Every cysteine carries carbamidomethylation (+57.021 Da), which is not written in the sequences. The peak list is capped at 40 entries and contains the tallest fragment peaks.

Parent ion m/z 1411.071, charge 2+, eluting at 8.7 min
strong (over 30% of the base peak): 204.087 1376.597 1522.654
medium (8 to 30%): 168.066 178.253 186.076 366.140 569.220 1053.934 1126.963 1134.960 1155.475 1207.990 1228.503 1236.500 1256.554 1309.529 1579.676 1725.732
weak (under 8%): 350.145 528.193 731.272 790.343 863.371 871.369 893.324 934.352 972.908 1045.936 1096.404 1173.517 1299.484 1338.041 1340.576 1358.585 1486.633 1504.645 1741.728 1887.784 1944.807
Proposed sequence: no confident match

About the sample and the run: The material is from Homo sapiens. The protease here was trypsin. Fragmentation: HCD; instrument: Orbitrap Fusion Lumos.